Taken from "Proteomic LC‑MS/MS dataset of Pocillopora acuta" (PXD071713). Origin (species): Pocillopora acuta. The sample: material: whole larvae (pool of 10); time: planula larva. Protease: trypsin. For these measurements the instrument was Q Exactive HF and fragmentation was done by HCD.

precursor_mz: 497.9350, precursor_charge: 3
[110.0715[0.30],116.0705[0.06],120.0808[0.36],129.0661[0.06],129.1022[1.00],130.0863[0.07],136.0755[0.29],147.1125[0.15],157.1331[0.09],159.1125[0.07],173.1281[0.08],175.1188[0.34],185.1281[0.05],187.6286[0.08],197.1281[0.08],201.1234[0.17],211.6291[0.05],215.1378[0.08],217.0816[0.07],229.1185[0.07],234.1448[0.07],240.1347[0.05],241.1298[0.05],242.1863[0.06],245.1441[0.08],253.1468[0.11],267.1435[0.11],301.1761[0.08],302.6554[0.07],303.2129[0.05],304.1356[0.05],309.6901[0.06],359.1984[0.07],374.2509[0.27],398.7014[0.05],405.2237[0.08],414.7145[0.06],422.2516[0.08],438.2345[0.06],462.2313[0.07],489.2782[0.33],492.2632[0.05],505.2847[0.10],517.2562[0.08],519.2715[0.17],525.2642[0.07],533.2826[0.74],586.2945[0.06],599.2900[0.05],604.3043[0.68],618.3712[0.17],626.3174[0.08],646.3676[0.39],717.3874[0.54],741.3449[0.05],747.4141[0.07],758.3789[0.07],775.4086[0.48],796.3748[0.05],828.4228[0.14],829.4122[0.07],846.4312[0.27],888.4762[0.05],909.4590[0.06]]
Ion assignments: 175.1188 is y1; 303.2129 is y2; 374.2509 is y3; 187.6286 is y3^2; 489.2782 is y4; 245.1441 is y4^2; 604.3043 is y5; 302.6554 is y5^2; 717.3874 is y6; 359.1984 is y6^2; 846.4312 is y7; 405.2237 is b3; 533.2826 is b4; 267.1435 is b4^2; 646.3676 is b5; 775.4086 is b6; 586.2945 is y5-H2O; 828.4228 is y7-H2O; 829.4122 is y7-NH3; 414.7145 is y7-H2O^2; 241.1298 is b2-NH3; 758.3789 is b6-NH3; 505.2847 is a4; 618.3712 is a5; 747.4141 is a6; 492.2632 is parent-NH3^3; 201.1234 is internal-LD-CO; 229.1185 is internal-LD; 120.0808 is imm(F)
Hits:
#1 TRFQIELDDAKR, 0.99
Theoretical neutral mass: 1490.7841 Da | Share of listed intensity explained: 61% | Bond coverage: 9 of 11 | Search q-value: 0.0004 | Source protein: Uncharacterized protein (pdam_00001018, A0A3M6T619) | Protein positions: 2343-2354 | Measured neutral mass: 1490.783 Da | Stretches of unproven order: T1-F3
Probable co-eluting peptide: KLSDASGHLQITDTSGFSK [z=4] - 147.1125 is y1; 234.1448 is y2; 242.1863 is b2; 438.2345 is y4; 525.2642 is y5; 626.3174 is y6; 741.3449 is y7